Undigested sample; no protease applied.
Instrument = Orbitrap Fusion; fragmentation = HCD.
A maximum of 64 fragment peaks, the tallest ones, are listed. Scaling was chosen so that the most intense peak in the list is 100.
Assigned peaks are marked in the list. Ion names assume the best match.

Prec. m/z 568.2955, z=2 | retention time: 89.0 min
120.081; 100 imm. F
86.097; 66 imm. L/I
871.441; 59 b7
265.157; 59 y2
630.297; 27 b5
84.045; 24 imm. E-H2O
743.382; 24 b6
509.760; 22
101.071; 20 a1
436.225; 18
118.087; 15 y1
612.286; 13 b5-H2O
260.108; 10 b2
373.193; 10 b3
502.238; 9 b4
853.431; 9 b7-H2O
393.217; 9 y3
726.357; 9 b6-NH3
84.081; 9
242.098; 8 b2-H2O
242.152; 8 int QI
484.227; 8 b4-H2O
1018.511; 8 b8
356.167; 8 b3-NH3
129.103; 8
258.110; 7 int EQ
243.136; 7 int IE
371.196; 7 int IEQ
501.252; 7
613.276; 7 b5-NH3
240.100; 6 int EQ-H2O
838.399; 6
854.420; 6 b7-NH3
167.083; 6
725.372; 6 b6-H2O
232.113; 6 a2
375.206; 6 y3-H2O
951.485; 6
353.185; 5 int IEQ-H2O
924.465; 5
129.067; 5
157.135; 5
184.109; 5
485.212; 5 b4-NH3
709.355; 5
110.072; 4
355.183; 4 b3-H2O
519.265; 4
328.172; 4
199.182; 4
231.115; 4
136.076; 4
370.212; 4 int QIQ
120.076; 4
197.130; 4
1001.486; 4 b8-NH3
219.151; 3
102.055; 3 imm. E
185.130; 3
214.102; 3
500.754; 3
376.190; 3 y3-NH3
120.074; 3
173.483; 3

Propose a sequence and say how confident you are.
QMIEQIQFV, confident, 99%